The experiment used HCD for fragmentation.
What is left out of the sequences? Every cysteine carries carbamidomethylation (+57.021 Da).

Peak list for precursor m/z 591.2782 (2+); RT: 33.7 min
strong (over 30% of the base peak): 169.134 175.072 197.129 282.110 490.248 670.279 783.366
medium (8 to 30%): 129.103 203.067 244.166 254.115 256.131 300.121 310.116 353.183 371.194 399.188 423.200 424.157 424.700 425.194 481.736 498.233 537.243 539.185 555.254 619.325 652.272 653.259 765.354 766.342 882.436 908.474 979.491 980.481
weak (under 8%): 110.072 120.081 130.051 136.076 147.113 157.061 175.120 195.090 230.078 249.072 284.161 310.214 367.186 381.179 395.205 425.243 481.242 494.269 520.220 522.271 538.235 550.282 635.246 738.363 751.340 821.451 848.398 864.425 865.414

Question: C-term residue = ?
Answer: Residue: leucine or isoleucine (L/I).

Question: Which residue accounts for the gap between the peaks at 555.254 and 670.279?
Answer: A difference of 115.025 is observed; it matches aspartate (D), residue mass 115.027.

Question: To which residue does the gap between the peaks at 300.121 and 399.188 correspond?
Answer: Measured gap 99.067 versus residue mass 99.068: a match to valine (V).

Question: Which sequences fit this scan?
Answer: DSPVIDGHNDL, 0.99

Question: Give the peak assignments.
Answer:
immonium H: 110.072
int PV-CO: 169.134
a2: 175.072
int GH: 195.090
int PV: 197.129
b2: 203.067
int ND: 230.078
b3-H2O: 282.110
int SPV: 284.161
b3: 300.121
int DGH: 310.116
int PVI: 310.214
a4: 371.194
b4-H2O: 381.179
b4: 399.188
int IDGH: 423.200
int DGHN: 424.157
int PVID: 425.243
y9-H2O^2+: 481.242
y9-NH3^2+: 481.736
y9^2+: 490.248
y4: 498.233
y5-H2O: 537.243
y5: 555.254
int PVIDGH: 619.325
y6-H2O: 652.272
y6-NH3: 653.259
y6: 670.279
y7-H2O: 765.354
y7-NH3: 766.342
y7: 783.366
y8-H2O: 864.425
y8-NH3: 865.414
y8: 882.436
y9: 979.491

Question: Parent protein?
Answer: Dipeptidase 1 (DPEP1, P16444), residues 29 to 39.

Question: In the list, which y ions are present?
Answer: y4, y5, y6, y7, y8 and y9.